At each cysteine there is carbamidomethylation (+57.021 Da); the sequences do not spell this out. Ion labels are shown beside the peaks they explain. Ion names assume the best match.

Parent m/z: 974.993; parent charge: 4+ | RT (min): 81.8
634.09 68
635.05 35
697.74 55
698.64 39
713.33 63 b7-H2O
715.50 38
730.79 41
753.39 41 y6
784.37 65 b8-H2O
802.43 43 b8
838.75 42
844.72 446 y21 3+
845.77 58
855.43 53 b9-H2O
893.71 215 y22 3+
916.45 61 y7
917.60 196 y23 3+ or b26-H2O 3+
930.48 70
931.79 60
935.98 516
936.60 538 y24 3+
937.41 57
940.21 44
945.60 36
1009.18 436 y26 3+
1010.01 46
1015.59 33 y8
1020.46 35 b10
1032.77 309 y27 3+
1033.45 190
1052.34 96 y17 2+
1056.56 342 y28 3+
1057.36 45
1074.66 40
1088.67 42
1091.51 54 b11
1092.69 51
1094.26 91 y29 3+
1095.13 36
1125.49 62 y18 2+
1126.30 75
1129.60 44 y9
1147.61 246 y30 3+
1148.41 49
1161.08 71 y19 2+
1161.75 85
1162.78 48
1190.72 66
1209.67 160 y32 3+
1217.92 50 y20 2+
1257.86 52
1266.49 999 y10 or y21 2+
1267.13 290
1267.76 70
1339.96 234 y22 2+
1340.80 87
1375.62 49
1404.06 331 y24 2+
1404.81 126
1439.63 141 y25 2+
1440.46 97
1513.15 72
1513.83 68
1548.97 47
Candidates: {"SALGECLAAFAGAFPIAFLETHLDKHNVYSIYNTR": "99%"}
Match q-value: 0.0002

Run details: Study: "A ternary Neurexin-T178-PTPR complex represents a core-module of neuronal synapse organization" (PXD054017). The study's record names Mus musculus and Rattus norvegicus. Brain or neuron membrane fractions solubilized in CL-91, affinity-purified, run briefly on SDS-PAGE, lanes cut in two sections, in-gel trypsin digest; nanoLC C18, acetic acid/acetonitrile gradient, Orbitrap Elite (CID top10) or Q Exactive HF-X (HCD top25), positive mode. Sample conditions: material: brain membrane fraction; treatment: affinity purification with anti-GBRG2; method: Orbitrap Elite, CID top10. Protease for the digest: trypsin. MS2 resolution: low (0.5 m/z tolerance).